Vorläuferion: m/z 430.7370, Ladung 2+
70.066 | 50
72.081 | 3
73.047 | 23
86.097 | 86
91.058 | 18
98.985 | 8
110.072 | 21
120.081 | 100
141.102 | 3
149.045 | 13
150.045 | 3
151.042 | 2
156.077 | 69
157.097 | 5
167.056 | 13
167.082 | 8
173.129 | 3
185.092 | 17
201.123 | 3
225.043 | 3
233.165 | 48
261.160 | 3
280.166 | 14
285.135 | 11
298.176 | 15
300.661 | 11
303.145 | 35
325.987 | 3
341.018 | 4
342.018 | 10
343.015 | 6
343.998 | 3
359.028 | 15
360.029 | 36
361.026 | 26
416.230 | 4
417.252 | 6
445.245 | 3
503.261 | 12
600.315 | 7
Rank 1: LFPSIFH (prob. 0.95)
Modifications: none | Theoretical neutral mass: 859.4592 Da | Bond coverage: 5 of 6 | Measured neutral mass: 859.459 Da | Specificity: one end was not made by the enzyme | Order not fixed by the main ion series: L1-F2
Peak identities: 70.066 Imm-P, 86.097 Imm-L/I, 110.072 Imm-H, 120.081 Imm-F, 156.077 y1, 157.097 PS-CO internal, 167.082 PS-H2O internal, 173.129 SI-CO internal, 185.092 PS internal, 201.123 SI internal, 233.165 a2, 261.160 b2, 280.166 PSI-H2O internal, 285.135 y2-H2O, 298.176 PSI internal, 300.661 y5^2+, 303.145 y2, 416.230 y3, 417.252 a4, 445.245 b4, 503.261 y4, 600.315 y5

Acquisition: Taxonomy: Staphylococcus aureus. Recorded for this sample: strain: SA191REV (sequence type 239); material: cells; medium: LB. Digested with trypsin. The mass spectrometer was Q Exactive HF.